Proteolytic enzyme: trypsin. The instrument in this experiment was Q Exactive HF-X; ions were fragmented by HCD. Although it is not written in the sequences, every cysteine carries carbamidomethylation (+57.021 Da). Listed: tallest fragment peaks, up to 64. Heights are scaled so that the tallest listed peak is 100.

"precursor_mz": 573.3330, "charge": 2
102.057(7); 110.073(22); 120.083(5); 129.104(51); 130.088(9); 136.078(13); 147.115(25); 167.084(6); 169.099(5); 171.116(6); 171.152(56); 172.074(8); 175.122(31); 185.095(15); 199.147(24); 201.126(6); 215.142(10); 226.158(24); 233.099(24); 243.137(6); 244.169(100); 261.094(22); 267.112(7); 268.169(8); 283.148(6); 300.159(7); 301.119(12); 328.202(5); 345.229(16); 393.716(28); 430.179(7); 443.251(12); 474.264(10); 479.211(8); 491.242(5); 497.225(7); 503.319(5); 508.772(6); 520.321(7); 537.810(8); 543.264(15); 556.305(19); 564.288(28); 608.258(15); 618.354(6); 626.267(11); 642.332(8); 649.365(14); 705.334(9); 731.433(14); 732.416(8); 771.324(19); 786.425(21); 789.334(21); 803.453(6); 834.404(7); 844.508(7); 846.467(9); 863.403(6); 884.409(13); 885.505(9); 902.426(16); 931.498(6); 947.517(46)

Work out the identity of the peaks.
171.152 [a2]; 129.104 [y1-H2O]; 947.517 [y8]; 147.115 [y1]; 199.147 [b2]; 731.433 [y6]; 474.264 [y8++]; 846.467 [y7]; 130.088 [y1-NH3]; 618.354 [y5]

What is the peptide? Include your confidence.
1) VVTDLDLKDK, 99%
Apparently also in the isolation window: EMVHEYLPK, 2+, precursor 573.30. Ions: 244.169 [y2]; 261.094 [b2]; 497.225 [b4]; 520.321 [y4]; 626.267 [b5]; 649.365 [y5]; 786.425 [y6]; 789.334 [b6]; 902.426 [b7]